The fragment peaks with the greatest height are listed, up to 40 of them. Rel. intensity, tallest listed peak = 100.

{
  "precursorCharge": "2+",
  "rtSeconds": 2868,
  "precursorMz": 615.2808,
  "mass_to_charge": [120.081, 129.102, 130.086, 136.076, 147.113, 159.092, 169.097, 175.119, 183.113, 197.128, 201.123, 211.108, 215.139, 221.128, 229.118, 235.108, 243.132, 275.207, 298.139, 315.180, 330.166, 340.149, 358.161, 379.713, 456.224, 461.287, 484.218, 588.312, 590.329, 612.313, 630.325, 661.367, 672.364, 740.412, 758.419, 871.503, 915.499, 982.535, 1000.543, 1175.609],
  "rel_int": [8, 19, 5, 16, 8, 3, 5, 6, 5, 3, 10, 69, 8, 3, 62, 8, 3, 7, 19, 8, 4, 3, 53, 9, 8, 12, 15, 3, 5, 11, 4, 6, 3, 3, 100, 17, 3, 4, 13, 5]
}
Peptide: DFGEM(+15.99)GLLGM(+15.99)K (toss-up)
Measured neutral mass: 1228.547 Da
Fragment assignments: [(120.081, "immonium F"), (129.102, "y(1)-H2O"), (130.086, "y(1)-NH3"), (147.113, "y(1)"), (235.108, "a(2)")]

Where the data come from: Experimental condition: organism: Metallosphaera javensis and Candidatus Micrarchaeota ARM-1; material: whole cells; treatment: co-culture with symbiont ARM-1. The enzyme used for digestion was trypsin. MS instrument: Orbitrap Exploris 480 | fragmentation: HCD.